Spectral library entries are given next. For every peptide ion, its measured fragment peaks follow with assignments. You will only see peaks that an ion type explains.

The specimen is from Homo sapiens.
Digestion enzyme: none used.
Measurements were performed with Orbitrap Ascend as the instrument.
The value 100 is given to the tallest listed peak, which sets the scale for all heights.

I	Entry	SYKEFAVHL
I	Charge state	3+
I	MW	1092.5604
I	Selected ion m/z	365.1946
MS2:
269.161 <100> (y2)
110.071 <83> (Imm-H)
223.108 <81> (a2)
136.076 <68> (Imm-Y)
120.081 <49> (Imm-F)
237.135 <26> (internal VH)
715.379 <23> (y6)
251.150 <23> (y2-H2O)
439.267 <20> (y4)
368.230 <20> (y3)
586.335 <19> (y5)
843.473 <17> (y7)
308.172 <16> (internal AVH)
697.367 <14> (y6-H2O)
508.242 <13> (b4)
292.166 <11> (internal YK)
132.102 <10> (y1)
490.230 <9> (b4-H2O)
350.220 <7> (y3-H2O)
455.239 <7> (internal FAVH)
421.209 <7> (internal YKE)
209.140 <6> (internal VH-CO)
413.728 <4> (y7-NH3^2)
655.310 <4> (b5)
Conf.: 0.99

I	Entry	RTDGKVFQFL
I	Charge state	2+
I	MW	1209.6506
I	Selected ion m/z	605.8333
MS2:
1210.659 <100> (precursor)
120.081 <14> (Imm-F)
1051.567 <9> (a9)
1079.561 <9> (b9)
804.437 <9> (b7)
915.470 <8> (b8-NH3)
932.496 <8> (b8)
776.442 <6> (a7)
279.170 <4> (y2)
1062.543 <4> (b9-NH3)
373.184 <4> (b3)
657.370 <3> (b6)
558.299 <3> (b5)
466.752 <2> (b8^2)
629.375 <2> (a6)
639.356 <1> (b6-H2O)
320.182 <1> (b6-H2O^2)
411.233 <1> (y7-NH3^2)
838.481 <1> (y7)
389.221 <1> (y3-H2O)
Conf.: 0.99

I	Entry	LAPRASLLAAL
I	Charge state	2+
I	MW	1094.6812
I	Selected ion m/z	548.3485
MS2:
893.558 <100> (b9)
822.521 <41> (b8)
709.436 <11> (b7)
203.139 <8> (y2)
865.562 <7> (a9)
157.134 <5> (a2)
199.181 <4> (internal LL-CO)
596.352 <3> (b6)
681.440 <3> (a7)
794.529 <3> (a8)
185.129 <2> (b2)
227.175 <2> (internal LL)
201.123 <2> (internal SL)
355.222 <2> (b7^2)
438.279 <1> (b4)
298.212 <1> (internal LLA)
Conf.: 0.95

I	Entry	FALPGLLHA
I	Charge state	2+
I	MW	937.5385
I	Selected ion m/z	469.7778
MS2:
607.357 <100> (y6)
120.081 <40> (Imm-F)
191.118 <35> (a2)
219.113 <26> (b2)
227.114 <22> (y2)
720.441 <19> (y7)
518.309 <14> (internal PGLLH)
510.304 <8> (y5)
110.071 <5> (Imm-H)
268.165 <5> (internal LPG)
340.198 <3> (y3)
381.250 <3> (internal LPGL)
791.478 <2> (y8)
209.104 <2> (y2-H2O)
251.150 <2> (internal LH)
453.283 <2> (y4)
155.082 <2> (internal PG)
332.197 <2> (b3)
Conf.: 0.99